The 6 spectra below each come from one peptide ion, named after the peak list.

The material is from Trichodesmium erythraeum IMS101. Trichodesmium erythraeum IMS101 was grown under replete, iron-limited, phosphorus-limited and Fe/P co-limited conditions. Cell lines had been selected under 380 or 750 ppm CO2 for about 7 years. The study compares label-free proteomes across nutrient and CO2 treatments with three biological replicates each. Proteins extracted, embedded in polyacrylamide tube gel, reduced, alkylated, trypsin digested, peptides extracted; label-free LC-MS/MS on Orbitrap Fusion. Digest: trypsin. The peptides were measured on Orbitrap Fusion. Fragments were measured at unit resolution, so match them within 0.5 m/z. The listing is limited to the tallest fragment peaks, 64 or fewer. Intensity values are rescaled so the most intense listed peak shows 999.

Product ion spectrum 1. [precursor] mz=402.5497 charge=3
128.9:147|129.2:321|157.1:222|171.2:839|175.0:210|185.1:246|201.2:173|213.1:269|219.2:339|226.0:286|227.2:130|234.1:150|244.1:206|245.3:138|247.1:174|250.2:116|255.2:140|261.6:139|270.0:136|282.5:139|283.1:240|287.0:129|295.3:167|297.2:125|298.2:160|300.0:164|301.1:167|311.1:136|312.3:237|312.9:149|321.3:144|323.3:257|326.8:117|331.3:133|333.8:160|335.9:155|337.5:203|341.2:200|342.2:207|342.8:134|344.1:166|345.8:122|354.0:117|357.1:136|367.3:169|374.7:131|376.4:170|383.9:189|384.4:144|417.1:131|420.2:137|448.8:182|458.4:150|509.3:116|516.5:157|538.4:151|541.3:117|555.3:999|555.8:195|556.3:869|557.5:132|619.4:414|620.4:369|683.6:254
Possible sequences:
* VFPDKPVTM[Oxidation]R: 90%
Chemical formula: C54H88N14O15S
Precursor error: -0.1 ppm
Matched peaks:
y1+	175.0
y5+	619.4
b2+	247.1
b3+	344.1
b6++	342.8
b9++	516.5
a2+	219.2

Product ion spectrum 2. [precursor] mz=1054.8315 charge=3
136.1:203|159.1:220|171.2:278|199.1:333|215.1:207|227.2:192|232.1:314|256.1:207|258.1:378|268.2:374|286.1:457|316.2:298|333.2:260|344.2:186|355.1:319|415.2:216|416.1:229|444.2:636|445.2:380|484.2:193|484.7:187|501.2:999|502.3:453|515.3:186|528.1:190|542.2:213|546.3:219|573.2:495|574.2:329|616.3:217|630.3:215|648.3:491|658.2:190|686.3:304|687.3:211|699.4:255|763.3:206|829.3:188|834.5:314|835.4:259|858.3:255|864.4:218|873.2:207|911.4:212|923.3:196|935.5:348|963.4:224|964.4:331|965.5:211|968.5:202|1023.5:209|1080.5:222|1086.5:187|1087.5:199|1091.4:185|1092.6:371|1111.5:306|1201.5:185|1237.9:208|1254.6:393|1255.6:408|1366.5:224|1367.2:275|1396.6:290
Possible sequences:
* VVSM[Oxidation]PC[Carbamidomethyl]WELFEEQDAAYKESVFPASVK: 90%
Chemical formula: C143H212N32O45S2
Precursor error: +0.0 ppm
Matched peaks:
y3+	333.2
y5+	501.2
y6+	648.3
y8+	834.5
y9+	963.4
y10++	546.3
y11+	1254.6
y13+	1396.6
y18++	1023.5
y20+++	763.3
b2+	199.1
b3+	286.1
y3-NH3+	316.2
y5-NH3+	484.2
y6-H2O+	630.3
b4-H2O+	415.2
b7-H2O+	858.3
a2+	171.2
a3+	258.1
a11+	1366.5
y10+ or b18-H2O++	1091.4
immonium Y	136.1
immonium W	159.1
y5+ M+1	502.3

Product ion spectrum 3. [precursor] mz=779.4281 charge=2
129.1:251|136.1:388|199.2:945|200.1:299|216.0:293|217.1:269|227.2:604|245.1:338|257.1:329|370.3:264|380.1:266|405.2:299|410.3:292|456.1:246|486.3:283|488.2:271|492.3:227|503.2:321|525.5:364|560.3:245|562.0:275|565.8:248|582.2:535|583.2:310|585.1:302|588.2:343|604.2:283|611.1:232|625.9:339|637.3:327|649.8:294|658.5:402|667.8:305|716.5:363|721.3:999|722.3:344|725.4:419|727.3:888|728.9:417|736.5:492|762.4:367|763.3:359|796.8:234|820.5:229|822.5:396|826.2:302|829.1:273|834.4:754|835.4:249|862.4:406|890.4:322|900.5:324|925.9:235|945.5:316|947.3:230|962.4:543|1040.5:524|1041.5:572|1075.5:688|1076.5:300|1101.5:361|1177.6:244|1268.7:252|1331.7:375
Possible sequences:
* LIAGQLQITQEESK: 90%
Chemical formula: C67H116N18O24
Precursor error: +0.4 ppm
Matched peaks:
y4+	492.3
y6+	721.3
y7+	834.4
y8+	962.4
y9+	1075.5
y12+	1331.7
b2+	227.2
y1-H2O+	129.1
y2-H2O+	216.0
b8-NH3+	820.5
b11-H2O+	1177.6
a2+	199.2
y6+ M+1	722.3
y7+ M+1	835.4
y9+ M+1	1076.5

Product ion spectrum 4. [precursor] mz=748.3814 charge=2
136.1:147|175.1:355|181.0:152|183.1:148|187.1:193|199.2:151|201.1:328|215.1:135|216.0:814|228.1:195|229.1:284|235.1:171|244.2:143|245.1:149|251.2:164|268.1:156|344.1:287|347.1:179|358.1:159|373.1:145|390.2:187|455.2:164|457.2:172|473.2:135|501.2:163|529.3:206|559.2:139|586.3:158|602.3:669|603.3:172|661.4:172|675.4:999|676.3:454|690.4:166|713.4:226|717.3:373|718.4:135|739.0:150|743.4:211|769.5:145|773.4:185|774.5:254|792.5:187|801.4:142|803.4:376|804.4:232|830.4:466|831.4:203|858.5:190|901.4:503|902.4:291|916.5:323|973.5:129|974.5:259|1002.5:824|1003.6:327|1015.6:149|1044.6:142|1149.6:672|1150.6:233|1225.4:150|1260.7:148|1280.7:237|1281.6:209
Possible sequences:
* SQMFTALDLVSQR: 99%
Chemical formula: C64H106N18O21S
Precursor error: -1.2 ppm
Matched peaks:
y1+	175.1
y3+	390.2
y5+	602.3
y6+	717.3
y7+	830.4
y8+	901.4
y9+	1002.5
y10+	1149.6
y11+	1280.7
b2+	216.0
b3+	347.1
y3-NH3+	373.1
y5+ M+1	603.3
y6+ M+1	718.4
y7+ M+1	831.4
y8+ M+1	902.4
y9+ M+1	1003.6
y10+ M+1	1150.6
y11+ M+1	1281.6

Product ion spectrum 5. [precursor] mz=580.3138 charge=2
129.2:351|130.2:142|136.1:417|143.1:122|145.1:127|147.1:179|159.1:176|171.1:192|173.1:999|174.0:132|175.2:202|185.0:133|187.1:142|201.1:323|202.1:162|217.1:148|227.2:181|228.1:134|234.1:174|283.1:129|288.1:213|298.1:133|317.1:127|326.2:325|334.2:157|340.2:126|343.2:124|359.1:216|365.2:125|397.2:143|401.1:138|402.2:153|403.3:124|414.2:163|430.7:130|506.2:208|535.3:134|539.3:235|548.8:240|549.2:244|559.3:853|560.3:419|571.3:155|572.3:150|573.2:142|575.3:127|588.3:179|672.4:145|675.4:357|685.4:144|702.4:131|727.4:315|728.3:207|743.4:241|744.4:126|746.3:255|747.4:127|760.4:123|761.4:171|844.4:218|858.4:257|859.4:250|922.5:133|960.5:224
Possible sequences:
* SLTDALPEVSK: 99%
Chemical formula: C50H86N12O19
Precursor error: -0.1 ppm
Matched peaks:
y1+	147.1
y2+	234.1
y5+	559.3
y6+	672.4
y7+	743.4
y8+	858.4
b2+	201.1
y1-H2O+	129.2
a2+	173.1
p-H2O++	571.3
y5+ M+1	560.3
y7+ M+1	744.4

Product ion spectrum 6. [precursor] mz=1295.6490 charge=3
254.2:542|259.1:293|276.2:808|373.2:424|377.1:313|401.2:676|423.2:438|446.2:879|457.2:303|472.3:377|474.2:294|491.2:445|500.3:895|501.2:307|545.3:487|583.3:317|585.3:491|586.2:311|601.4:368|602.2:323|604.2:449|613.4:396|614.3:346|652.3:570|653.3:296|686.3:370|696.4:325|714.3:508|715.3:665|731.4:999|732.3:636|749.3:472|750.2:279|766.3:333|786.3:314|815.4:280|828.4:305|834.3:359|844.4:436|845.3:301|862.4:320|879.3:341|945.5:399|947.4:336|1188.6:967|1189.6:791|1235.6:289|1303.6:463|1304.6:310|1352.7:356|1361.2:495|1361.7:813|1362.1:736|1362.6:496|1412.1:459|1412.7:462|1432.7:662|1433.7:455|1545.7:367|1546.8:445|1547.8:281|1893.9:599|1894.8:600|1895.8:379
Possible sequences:
* FQM[Oxidation]NDNIAITPGVFVITNPNHIEDNETLWVGTIR: 99%
Chemical formula: C173H266N46O54S
Precursor error: +1.2 ppm
Matched peaks:
y4+	446.2
y5+	545.3
y6+	731.4
y7+	844.4
y8+	945.5
y10+	1188.6
y11+	1303.6
y12+	1432.7
y13+	1545.7
y16+	1893.9
y16++	947.4
y24++	1361.7
y25++	1412.1
b2+	276.2
b3+	423.2
b5+	652.3
b6+	766.3
b7+	879.3
b2-NH3+	259.1
b14-H2O+	1546.8
b5+ M+1	653.3
y7+ M+1	845.3
y10+ M+1	1189.6
y11+ M+1	1304.6
y12+ M+1	1433.7
b14-H2O+ M+1	1547.8
y16+ M+1	1894.8